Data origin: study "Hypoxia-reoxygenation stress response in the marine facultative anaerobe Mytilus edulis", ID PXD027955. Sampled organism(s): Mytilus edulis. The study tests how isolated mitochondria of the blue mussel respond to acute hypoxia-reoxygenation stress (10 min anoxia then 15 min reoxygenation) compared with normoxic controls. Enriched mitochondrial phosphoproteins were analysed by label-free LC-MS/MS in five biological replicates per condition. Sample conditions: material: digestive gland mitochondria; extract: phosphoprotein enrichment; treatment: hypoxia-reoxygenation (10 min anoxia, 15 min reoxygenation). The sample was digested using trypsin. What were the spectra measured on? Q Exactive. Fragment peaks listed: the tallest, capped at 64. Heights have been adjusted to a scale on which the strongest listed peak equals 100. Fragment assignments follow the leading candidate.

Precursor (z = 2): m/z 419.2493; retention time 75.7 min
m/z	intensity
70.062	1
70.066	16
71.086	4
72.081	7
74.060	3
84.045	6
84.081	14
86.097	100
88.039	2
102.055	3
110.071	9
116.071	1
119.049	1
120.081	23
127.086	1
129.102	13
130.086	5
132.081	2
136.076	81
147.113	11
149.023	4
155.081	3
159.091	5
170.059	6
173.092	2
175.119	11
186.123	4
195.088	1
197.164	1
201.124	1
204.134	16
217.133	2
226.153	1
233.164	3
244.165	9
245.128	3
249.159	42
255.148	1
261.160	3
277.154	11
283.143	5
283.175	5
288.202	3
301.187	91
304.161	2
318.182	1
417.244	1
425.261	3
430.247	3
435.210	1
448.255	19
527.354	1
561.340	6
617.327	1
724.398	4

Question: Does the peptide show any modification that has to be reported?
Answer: None.

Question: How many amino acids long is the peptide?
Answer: Peptide length = 7 residues.

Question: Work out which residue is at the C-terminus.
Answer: Lysine, i.e. K.

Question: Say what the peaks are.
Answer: 147.113: y1 | 204.134: y2 | 301.187: y3 | 448.255: y4 | 561.340: y5 | 724.398: y6 | 277.154: b2 | 129.102: y1-H2O | 130.086: y1-NH3 | 186.123: y2-H2O | 283.175: y3-H2O | 430.247: y4-H2O | 249.159: a2 | 127.086: int PG-CO | 155.081: int PG | 217.133: int FP-CO | 233.164: int IF-CO | 245.128: int FP | 261.160: int IF | 70.066: imm. P | 84.081: imm. K-NH3 | 86.097: imm. L/I | 120.081: imm. F | 136.076: imm. Y

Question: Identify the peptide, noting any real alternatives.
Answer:
#1 LYIFPGK, probability 0.99

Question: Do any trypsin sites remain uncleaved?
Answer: No missed cleavages.

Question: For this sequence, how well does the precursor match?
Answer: The error is +5.3 ppm relative to the theoretical m/z of 419.2471.

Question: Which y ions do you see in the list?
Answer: y1, y2, y3, y4, y5 and y6.

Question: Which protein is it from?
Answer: DAO (MEDL_65537, A0A8S3V8F7), residues 628 to 634.